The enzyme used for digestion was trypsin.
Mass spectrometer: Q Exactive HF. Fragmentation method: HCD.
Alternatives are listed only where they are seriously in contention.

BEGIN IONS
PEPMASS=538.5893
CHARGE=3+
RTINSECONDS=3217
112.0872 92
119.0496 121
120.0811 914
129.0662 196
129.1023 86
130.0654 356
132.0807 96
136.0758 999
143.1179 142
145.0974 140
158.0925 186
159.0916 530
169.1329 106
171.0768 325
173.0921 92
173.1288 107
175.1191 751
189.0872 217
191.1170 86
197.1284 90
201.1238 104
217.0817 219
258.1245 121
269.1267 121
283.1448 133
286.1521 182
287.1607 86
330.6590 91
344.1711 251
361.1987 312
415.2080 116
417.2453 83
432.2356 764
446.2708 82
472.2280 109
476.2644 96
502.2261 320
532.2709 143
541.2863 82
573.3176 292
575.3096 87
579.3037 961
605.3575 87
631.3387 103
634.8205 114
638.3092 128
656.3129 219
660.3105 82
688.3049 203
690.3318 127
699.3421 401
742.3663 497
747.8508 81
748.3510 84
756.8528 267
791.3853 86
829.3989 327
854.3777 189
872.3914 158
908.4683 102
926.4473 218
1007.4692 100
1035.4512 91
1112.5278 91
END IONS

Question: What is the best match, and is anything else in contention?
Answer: TDERWPSYFAWR
Conf.: 99%

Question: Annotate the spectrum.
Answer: {"112.0872": "immonium R-NH3", "120.0811": "immonium F", "136.0758": "immonium Y", "158.0925": "y1-NH3", "159.0916": "immonium W", "175.1191": "y1", "189.0872": "a2", "217.0817": "b2", "258.1245": "internal AW", "286.1521": "internal ER", "344.1711": "y2-NH3", "361.1987": "y2", "432.2356": "y3", "472.2280": "internal ERW", "502.2261": "b4", "579.3037": "y4", "634.8205": "y9^2", "660.3105": "a5", "688.3049": "b5", "690.3318": "y10-H2O^2", "699.3421": "y10^2", "742.3663": "y5", "747.8508": "y11-H2O^2", "748.3510": "y11-H2O^2 isotope", "756.8528": "y11^2", "829.3989": "y6", "854.3777": "b7-H2O", "872.3914": "b7", "926.4473": "y7", "1035.4512": "b8", "1112.5278": "y8"}

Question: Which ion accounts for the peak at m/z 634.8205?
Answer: The ion y9^2 gives the peak at m/z 634.8205; it corresponds to the last 9 residues (RWPSYFAWR), charge 2+.